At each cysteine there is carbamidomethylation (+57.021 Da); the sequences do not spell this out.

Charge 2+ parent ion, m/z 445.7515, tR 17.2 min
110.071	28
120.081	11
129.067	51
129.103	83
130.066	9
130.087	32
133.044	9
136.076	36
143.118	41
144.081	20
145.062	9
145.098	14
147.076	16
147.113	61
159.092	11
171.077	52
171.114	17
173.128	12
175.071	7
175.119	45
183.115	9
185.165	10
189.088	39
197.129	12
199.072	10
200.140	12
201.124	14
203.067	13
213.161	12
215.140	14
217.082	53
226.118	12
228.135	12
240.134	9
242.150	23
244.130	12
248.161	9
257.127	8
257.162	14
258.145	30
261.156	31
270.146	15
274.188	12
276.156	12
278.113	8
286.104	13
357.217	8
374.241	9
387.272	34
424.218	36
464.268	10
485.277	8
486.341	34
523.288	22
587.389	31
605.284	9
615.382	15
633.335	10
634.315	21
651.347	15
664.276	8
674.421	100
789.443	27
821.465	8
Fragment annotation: {"y1 +R": 175.12, "y2 +V": 274.19, "y3 +L": 387.27, "y4 +V": 486.34, "y5 +T": 587.39, "y6 +S": 674.42, "y7 +D": 789.44, "b2 +TD": 217.08, "y2-NH3": 257.16, "b2-H2O": 199.07, "b3-H2O": 286.10, "a2": 189.09}
Sequence: TDSTVLVR
Reliability: firm
Lower-ranked matches: none in contention
Monoisotopic mass: 889.4869 Da | Backbone bonds with an ion: 7 of 7 | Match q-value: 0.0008 | Species: Homo sapiens

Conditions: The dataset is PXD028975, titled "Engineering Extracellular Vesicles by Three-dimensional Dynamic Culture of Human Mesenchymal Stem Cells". The sample derives from Homo sapiens. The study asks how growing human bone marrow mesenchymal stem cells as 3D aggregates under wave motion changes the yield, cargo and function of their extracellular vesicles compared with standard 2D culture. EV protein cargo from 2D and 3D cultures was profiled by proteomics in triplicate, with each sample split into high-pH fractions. Digestion protease: trypsin. Note that the instrument was Q Exactive HF.